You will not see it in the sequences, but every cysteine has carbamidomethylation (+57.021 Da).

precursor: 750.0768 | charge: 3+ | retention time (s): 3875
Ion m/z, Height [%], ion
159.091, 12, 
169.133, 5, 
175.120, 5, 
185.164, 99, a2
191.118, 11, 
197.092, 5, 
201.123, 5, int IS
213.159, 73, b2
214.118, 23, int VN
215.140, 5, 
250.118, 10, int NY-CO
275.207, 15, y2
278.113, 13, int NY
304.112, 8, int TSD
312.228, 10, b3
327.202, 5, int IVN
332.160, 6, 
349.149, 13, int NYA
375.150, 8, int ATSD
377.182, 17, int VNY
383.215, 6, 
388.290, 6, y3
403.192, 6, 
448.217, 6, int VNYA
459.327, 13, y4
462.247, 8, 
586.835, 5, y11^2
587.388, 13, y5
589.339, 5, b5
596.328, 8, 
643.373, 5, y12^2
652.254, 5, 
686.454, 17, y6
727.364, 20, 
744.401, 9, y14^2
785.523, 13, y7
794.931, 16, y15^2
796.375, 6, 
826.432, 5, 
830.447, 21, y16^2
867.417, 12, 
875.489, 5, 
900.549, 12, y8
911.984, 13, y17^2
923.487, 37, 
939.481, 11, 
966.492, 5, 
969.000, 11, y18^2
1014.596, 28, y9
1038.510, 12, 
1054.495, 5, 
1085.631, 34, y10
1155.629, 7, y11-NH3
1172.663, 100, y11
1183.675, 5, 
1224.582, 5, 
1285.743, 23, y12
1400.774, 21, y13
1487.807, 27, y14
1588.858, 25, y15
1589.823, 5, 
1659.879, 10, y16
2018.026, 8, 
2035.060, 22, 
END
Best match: VIVNYATSDISANDVVQAIKK (confidence 0.99)
Modified residues: none
Chemical formula: C99H166N26O33
Theoretical neutral mass: 2247.2111 Da
Mass error: -1.1 ppm
Species: Sordaria macrospora
Precursor neutral mass: 2247.209 Da
Order not fixed by the main ion series: V1-I2

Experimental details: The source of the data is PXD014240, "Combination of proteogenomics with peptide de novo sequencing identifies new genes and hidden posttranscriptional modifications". Sample species: Sordaria macrospora. Sample conditions: strain: R19027 (wild type); genotype: wild type; genome: PRJNA391581; material: mycelium; time: 7 days; medium: BMM liquid medium; method: trypsin digestion, pH 8. The sample was digested using trypsin.